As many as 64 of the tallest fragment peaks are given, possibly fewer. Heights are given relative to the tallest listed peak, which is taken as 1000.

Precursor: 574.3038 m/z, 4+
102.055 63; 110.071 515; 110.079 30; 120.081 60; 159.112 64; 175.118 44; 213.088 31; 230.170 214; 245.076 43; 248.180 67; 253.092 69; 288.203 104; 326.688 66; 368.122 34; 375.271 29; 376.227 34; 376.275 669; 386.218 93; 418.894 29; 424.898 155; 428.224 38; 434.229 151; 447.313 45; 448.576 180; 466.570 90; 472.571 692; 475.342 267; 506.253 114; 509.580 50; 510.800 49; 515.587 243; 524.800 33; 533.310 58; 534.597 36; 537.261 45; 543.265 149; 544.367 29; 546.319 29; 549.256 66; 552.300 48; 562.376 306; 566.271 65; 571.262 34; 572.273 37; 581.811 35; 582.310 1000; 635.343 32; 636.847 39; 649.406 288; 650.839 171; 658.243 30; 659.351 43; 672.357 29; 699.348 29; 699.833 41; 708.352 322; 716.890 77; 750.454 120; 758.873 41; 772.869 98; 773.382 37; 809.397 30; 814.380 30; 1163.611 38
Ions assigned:
immonium E	102.055
immonium H	110.071
whole tag	230.170
internal DE	245.076
internal DH	253.092
b3(2+)	326.688
internal DHD	368.122
y1	376.275
b8(3+)	434.229
b9(3+)	472.571
y2	475.342
b10(3+)	515.587
b6(2+)	524.800
y3-18	544.367
y3	562.376
b7(2+)	582.310
b3-17	635.343
y4	649.406
b8(2+)	650.839
b9-18(2+)	699.348
b9-17(2+)	699.833
b9(2+)	708.352
y5	750.454
b10(2+)	772.869
y11(2+)	773.382
b7	1163.611
Proposed peptide: [TMT6plex]-HERPWLDHDETSSVK[TMT6plex]
Match confidence: very strong
Molecular formula: C95[13C]8H158N26[15N]2O31; Theoretical neutral mass: 2293.1857 Da; Precursor error: +0.2 ppm; Intensity explained: 71%; Bond coverage: 11 of 14; Species: Gallus gallus

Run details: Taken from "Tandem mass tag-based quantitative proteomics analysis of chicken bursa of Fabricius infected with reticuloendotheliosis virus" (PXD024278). The sample originates from Gallus gallus. Sample conditions: strain: specific-pathogen-free chicken; material: bursa of Fabricius; fraction: 5. Enzymatic digestion was performed using trypsin. Note that the data were acquired on Q Exactive Plus with HCD fragmentation.